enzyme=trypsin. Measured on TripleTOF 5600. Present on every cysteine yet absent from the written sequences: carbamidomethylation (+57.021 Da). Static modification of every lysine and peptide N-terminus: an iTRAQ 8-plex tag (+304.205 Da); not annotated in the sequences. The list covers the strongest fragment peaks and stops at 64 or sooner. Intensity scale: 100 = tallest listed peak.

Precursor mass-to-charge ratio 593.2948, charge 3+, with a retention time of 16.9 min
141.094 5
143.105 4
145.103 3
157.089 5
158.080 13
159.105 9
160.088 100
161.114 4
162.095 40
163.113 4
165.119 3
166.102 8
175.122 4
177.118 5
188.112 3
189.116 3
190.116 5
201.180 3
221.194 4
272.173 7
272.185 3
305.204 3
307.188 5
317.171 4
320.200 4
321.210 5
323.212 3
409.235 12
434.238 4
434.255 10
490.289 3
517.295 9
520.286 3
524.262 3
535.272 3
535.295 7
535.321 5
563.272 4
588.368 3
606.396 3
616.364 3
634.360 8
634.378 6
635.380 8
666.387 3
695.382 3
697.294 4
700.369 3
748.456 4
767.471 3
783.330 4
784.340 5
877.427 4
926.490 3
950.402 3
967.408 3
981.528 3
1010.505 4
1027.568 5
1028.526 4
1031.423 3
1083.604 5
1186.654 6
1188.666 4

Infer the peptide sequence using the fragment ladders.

The precursor sits at m/z 593.2948 with charge 3+, so the neutral mass is 1776.863 Da.

y series, C-terminal end first, starting from the mass of water plus a proton (19.018):
y1 175.122: +156.104 = R
y2 272.173: +97.051 = P
y3 409.235: +137.062 = H
y4 524.262: +115.027 = D
y? 783.330: +259.068 = an unread stretch
y? 1031.423: +248.093 = a gap that could be M(+15.99) + T
From the last y ion up to MH+: 746.45 = an unread stretch

b fragments, read from the N-terminus, starting with one proton (1.007):
b1 434.255: +433.248 = E with the terminal +304.21
b2 535.295: +101.040 = T
b3 634.378: +99.083 = V

Joining the ladders at b 634.378 and y 1031.423: 113.08 = L/I

These singly charged ions give only part of the sequence: ETVL(248.093 Da)(259.068 Da)DHPR. L = Leu or Ile.

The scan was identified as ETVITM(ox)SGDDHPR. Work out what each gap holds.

248.093 = TM(ox) (calculated 248.083)
259.068 = SGD (calculated 259.080)
The peptide's calculated mass is 1776.862 Da.

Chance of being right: 99%
Fragment matches:
ion	m/z
y_1	175.12
y_2	272.17
y_3	409.24
y_4	524.26
y_7	783.33
y_9	1031.42
b_1	434.26
b_2	535.30
b_3	634.38
b_2-H2O	517.30
b_3-H2O	616.36